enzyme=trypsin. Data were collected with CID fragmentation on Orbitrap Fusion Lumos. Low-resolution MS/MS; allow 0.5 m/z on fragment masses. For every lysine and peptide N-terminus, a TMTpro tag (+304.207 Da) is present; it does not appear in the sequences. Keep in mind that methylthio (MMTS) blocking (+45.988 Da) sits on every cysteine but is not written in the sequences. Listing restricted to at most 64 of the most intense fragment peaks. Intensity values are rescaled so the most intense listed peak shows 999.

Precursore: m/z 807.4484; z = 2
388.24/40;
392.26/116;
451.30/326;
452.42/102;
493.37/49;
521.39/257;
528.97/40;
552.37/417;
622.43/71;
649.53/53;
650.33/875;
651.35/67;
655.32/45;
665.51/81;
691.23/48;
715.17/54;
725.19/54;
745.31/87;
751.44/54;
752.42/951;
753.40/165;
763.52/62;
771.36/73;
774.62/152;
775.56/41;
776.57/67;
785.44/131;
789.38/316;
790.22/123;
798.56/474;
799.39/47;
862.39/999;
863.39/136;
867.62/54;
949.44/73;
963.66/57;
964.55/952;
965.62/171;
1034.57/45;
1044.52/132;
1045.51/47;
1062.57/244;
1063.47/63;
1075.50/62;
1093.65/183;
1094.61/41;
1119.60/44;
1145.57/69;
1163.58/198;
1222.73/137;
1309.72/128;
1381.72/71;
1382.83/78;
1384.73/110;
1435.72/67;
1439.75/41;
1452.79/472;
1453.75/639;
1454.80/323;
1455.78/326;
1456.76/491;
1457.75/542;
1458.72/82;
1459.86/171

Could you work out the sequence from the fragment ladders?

The precursor sits at m/z 807.4484 with charge 2+, so the neutral mass is 1612.882 Da.

y ladder (C-terminus first), start = water + proton (19.018):
y1 451.30: +432.28 = K(+304.21)
y2 552.37: +101.07 = T
y3 665.51: +113.14 = L/I
y4 752.42: +86.91 = S
y5 867.62: +115.20 = D
y6 964.55: +96.93 = P
y7 1093.65: +129.10 = E
y8 1222.73: +129.08 = E
Delta (MH+ - last y): 391.16 = S with the terminal +304.21

b ladder from the N-terminus, baseline proton = 1.007:
b1 392.26: +391.25 = S with the terminal +304.21
b2 521.39: +129.13 = E
b3 650.33: +128.94 = E
b5 862.39: +212.06 = tentatively D + P, or L/I + V, order unknown
b6 949.44: +87.05 = S
b7 1062.57: +113.13 = L/I
b8 1163.58: +101.01 = T
From: last b ion; to: whole peptide (MH+ - H2O); difference: 432.30 = K(+304.21)

We match the spectrum to SEEPDSITK, calculated mass 1612.881 Da. These steps cannot tell L from I.

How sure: confident, 99%
Fragment matches: 451.30 (y1); 552.37 (y2); 665.51 (y3); 752.42 (y4); 867.62 (y5); 964.55 (y6); 1093.65 (y7); 1222.73 (y8); 392.26 (b1); 521.39 (b2); 650.33 (b3); 862.39 (b5); 949.44 (b6); 1062.57 (b7); 1163.58 (b8); 1044.52 (b7-18); 1145.57 (b8-18); 493.37 (a2); 622.43 (a3); 1034.57 (a7); 798.56 (precursor-18^2); 452.42 (y1 M+1); 651.35 (b3 M+1); 753.40 (y4 M+1); 863.39 (b5 M+1); 965.62 (y6 M+1); 1063.47 (b7 M+1); 1094.61 (y7 M+1)